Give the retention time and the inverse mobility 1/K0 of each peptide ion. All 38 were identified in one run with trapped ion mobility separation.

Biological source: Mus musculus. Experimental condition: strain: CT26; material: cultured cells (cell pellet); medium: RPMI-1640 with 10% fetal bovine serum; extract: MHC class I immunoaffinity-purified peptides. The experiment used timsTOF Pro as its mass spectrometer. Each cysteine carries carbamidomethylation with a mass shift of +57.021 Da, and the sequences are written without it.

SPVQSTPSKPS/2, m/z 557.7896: 9.1 min, 1/K0 0.901
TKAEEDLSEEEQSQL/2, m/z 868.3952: 16.1 min, 1/K0 1.089
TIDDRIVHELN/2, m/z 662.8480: 17.5 min, 1/K0 0.986
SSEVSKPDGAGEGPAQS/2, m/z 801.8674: 10.3 min, 1/K0 1.044
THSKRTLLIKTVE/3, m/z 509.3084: 10.1 min, 1/K0 0.814
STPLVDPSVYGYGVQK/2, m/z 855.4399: 21.3 min, 1/K0 1.105
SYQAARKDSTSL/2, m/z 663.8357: 9.5 min, 1/K0 0.988
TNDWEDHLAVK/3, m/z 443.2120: 15.8 min, 1/K0 0.758
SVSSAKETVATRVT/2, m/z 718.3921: 10.7 min, 1/K0 1.065
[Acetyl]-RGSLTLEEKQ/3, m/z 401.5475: 11.6 min, 1/K0 0.770
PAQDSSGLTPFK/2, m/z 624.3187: 17.4 min, 1/K0 0.956
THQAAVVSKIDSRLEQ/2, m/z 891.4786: 13.3 min, 1/K0 1.193
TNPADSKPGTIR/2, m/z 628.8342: 9.3 min, 1/K0 0.948
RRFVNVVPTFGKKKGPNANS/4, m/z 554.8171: 11.6 min, 1/K0 0.908
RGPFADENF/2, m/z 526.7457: 17.8 min, 1/K0 0.832
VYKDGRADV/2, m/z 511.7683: 3.3 min, 1/K0 0.880
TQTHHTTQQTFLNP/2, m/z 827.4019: 12.2 min, 1/K0 1.102
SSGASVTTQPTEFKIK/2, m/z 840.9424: 14.9 min, 1/K0 1.179
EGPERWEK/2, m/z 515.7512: 13.8 min, 1/K0 0.845
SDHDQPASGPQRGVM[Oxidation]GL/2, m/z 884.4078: 12.5 min, 1/K0 1.091
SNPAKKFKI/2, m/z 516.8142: 9.0 min, 1/K0 0.864
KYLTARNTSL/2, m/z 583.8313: 11.2 min, 1/K0 0.953
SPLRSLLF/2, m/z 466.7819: 23.9 min, 1/K0 0.849
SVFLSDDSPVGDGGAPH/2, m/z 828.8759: 20.1 min, 1/K0 1.072
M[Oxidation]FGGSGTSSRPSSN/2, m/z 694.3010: 9.3 min, 1/K0 0.972
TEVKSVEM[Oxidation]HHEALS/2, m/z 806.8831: 9.7 min, 1/K0 1.081
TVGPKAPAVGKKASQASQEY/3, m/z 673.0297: 11.0 min, 1/K0 1.023
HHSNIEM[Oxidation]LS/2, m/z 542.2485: 4.2 min, 1/K0 0.852
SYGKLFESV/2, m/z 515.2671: 19.7 min, 1/K0 0.873
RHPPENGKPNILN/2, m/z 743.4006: 9.5 min, 1/K0 1.033
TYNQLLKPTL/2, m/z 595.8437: 20.3 min, 1/K0 0.942
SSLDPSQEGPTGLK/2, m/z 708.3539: 15.1 min, 1/K0 0.992
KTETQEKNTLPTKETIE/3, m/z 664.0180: 11.1 min, 1/K0 0.895
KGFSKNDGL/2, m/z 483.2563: 0.1 min, 1/K0 0.829
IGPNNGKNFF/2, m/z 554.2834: 17.4 min, 1/K0 0.882
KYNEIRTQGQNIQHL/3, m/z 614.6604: 12.1 min, 1/K0 0.873
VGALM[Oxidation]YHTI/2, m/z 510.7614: 16.3 min, 1/K0 0.898
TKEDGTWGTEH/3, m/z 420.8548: 5.1 min, 1/K0 0.720